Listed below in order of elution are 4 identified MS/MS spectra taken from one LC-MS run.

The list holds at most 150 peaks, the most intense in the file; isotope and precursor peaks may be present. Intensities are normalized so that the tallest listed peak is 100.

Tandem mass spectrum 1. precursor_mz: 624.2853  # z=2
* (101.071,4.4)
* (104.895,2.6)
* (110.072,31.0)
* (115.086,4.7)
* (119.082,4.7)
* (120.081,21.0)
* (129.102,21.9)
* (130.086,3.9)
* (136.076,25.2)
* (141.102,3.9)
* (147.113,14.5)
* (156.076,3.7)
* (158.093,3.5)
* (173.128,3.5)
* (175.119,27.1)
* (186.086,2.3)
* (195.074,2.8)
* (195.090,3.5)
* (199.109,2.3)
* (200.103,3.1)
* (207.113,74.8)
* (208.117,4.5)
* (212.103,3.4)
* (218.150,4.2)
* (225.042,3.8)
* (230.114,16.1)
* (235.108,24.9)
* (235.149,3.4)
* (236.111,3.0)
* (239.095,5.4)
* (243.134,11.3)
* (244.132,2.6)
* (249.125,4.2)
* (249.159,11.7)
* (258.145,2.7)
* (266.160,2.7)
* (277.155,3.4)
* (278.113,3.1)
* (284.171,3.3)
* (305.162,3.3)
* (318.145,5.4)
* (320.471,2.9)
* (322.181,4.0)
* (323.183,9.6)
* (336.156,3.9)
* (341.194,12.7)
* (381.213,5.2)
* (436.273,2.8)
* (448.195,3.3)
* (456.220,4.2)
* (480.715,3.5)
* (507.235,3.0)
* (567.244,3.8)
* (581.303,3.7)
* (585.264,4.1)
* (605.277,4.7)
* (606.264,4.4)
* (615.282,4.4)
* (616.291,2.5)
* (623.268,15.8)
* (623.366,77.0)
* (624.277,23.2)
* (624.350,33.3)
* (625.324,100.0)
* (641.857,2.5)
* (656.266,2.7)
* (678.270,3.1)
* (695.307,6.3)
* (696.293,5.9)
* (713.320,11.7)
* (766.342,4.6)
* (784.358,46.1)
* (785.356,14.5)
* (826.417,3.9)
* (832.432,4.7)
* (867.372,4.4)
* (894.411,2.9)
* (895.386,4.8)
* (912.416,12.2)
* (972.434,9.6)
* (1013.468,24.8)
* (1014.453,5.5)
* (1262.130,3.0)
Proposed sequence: SFTQAQEDGHK
Confidence in the match: confident, 99%
Precursor error: -1.4 ppm | Backbone bonds with an ion: 9 of 10 | Neutral mass: 1246.556 Da
Explained peaks: 147.113 y1 +K; 284.171 y2 +H; 341.194 y3 +G; 456.220 y4 +D; 585.264 y5 +E; 713.320 y6 +Q; 784.358 y7 +A; 912.416 y8 +Q; 1013.468 y9 +T; 507.235 y9^2; 235.108 b2 +SF; 336.156 b3 +T; 129.102 y1-H2O; 130.086 y1-NH3; 266.160 y2-H2O; 323.183 y3-H2O; 567.244 y5-H2O; 695.307 y6-H2O; 696.293 y6-NH3; 766.342 y7-H2O; 894.411 y8-H2O; 895.386 y8-NH3; 448.195 y8-NH3^2; 318.145 b3-H2O; 207.113 a2; 615.282 precursor-H2O^2; 195.090 int. GH; 200.103 int. QA; 212.103 int. TQ-H2O; 230.114 int. TQ; 249.125 int. FT; 101.071 Q immonium; 110.072 H immonium; 120.081 F immonium; 208.117 a2 M+1; 236.111 b2 M+1; 785.356 y7 M+1

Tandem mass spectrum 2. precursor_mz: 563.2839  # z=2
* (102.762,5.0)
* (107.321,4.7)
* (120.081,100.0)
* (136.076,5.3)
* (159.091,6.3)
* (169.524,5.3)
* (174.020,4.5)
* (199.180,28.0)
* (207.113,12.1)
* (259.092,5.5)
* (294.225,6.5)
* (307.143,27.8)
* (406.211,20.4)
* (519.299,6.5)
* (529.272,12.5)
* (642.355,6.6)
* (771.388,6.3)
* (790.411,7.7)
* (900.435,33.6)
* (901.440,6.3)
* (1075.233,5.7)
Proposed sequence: FSTGDVLVC(cam)K
Confidence in the match: fairly confident, 90%
Precursor error: -0.3 ppm | Backbone bonds with an ion: 4 of 9 | Neutral mass: 1124.553 Da
Explained peaks: 307.143 y2 +C(cam)K; 406.211 y3 +V; 519.299 y4 +L; 790.411 y7 +GDV; 207.113 a2; 120.081 F immonium

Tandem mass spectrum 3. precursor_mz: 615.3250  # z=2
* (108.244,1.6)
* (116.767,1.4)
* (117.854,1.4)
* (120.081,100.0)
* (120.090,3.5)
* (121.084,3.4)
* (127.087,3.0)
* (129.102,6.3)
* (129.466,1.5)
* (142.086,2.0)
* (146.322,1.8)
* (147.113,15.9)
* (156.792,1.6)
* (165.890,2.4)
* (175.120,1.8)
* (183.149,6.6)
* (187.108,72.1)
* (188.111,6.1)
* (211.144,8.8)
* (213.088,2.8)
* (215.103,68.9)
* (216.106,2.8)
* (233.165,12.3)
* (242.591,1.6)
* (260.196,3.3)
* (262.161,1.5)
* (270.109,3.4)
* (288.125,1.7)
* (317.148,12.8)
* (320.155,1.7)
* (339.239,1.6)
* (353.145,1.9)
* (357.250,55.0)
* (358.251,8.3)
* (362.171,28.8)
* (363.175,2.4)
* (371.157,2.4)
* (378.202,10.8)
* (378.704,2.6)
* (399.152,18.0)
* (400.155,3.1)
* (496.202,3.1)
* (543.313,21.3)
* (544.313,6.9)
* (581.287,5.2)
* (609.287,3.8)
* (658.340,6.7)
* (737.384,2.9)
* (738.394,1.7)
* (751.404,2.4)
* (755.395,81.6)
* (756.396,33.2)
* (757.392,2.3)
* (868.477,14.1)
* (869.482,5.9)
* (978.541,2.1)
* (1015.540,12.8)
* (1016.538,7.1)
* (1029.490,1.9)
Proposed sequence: DVFLPDGEPLK
Confidence in the match: confident, 99%
Precursor error: +1.2 ppm | Backbone bonds with an ion: 8 of 10 | Neutral mass: 1228.635 Da
Explained peaks: 147.113 y1 +K; 260.196 y2 +L; 357.250 y3 +P; 543.313 y5 +GE; 658.340 y6 +D; 755.395 y7 +P; 378.202 y7^2; 868.477 y8 +L; 1015.540 y9 +F; 215.103 b2 +DV; 362.171 b3 +F; 129.102 y1-H2O; 339.239 y3-H2O; 737.384 y7-H2O; 187.108 a2; 183.149 int. LP-CO; 211.144 int. LP; 213.088 int. PD; 270.109 int. PDG; 399.152 int. PDGE; 496.202 int. PDGEP; 609.287 int. PDGEPL; 120.081 F immonium; 121.084 F immonium M+1; 188.111 a2 M+1; 216.106 b2 M+1; 358.251 y3 M+1; 363.175 b3 M+1; 378.704 y7^2 M+1; 400.155 int. PDGE M+1; 544.313 y5 M+1; 738.394 y7-H2O M+1; 756.396 y7 M+1; 757.392 y7 M+2; 869.482 y8 M+1; 1016.538 y9 M+1

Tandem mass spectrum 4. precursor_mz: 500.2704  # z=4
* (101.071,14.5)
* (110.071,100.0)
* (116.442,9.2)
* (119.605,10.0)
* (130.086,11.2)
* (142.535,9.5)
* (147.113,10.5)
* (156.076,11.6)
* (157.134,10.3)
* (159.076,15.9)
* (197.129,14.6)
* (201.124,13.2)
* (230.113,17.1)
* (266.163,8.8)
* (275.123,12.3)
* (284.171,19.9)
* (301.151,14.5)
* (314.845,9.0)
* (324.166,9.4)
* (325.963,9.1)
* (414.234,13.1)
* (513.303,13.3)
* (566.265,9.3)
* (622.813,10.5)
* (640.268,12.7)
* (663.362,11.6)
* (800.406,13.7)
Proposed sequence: VTGAALLQLAMEHEIHHK
Confidence in the match: fairly confident, 90%
Precursor error: +0.4 ppm | Backbone bonds with an ion: 8 of 17 | Neutral mass: 1997.052 Da
Explained peaks: 147.113 y1 +K; 284.171 y2 +H; 663.362 y5 +EIH; 800.406 y6 +H; 566.265 y9^2 +AME; 622.813 y10^2 +L; 201.124 b2 +VT; 513.303 b6; 130.086 y1-NH3; 266.163 y2-H2O; 159.076 int. TG; 230.113 int. TGA; 275.123 int. HH; 301.151 int. TGAA; 101.071 Q immonium; 110.071 H immonium

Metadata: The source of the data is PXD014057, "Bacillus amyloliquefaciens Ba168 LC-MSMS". In terms of species, the sample is from Bacillus amyloliquefaciens. Shotgun proteomic profiling of the secreted proteins of the biocontrol strain Bacillus amyloliquefaciens Ba168 to identify antimicrobial proteins active against apple blue mold (Penicillium expansum). A single culture supernatant protein sample was analysed; no comparative groups. Sample conditions: strain: Ba168 (CGMCC 6462); material: culture supernatant proteins; medium: inorganic nitrogen medium (glucose, ammonium sulfate); time: 72 h; extract: ammonium sulfate precipitate, tryptic digest. Peptides were generated by digestion with trypsin. Measurements were performed with Q Exactive as the instrument.